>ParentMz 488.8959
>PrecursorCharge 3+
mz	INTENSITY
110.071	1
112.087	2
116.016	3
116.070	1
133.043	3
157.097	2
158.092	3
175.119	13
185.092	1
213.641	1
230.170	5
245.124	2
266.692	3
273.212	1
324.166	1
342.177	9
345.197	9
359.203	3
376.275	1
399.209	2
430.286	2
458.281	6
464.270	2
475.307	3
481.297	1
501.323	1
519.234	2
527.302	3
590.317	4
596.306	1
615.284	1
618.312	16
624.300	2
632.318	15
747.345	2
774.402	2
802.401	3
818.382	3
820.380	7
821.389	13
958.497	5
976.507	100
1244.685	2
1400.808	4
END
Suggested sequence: [TMT6plex]-FSC[Carbamidomethyl]PETDSHR (probable)
Mods: a TMT 6/10/11-plex tag on the N-terminus and carbamidomethylation on C3 | Intensity explained: 14% | Bond coverage: 5 of 9 | From protein: Carnitine O-palmitoyltransferase 1, liver isoform (CPT1A, P50416) | Location: 740-749
Assignments: 175.119 y1; 230.170 whole tag; 158.092 y1-17; 133.043 imm(C(cam)); 112.087 imm(R-17); 624.300 b3; 464.270 b2; 399.209 y3; 615.284 y5; 110.071 imm(H); 596.306 a3

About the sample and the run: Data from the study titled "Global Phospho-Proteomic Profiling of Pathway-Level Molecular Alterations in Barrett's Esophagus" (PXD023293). Species of origin: Homo sapiens. Biopsies lysed in 8 M urea, homogenized, reduced/alkylated, trypsin digested, TMT-11plex labelled and pooled; offline reverse-phase fractionation (discovery cohort); TiO2 phosphopeptide enrichment; Easy nLC 1200 nanoflow LC on Q Exactive HF-X, HCD; MaxQuant search. Recorded for this sample: material: esophageal biopsy; multiplexed: Barrett's esophagus, paired adjacent normal and non-Barrett's control biopsies. The enzyme used for digestion was trypsin. Mass spectrometer used: Q Exactive HF-X. The peak lists were processed by MaxQuant, which moves fragments of known charge to their 1+ m/z.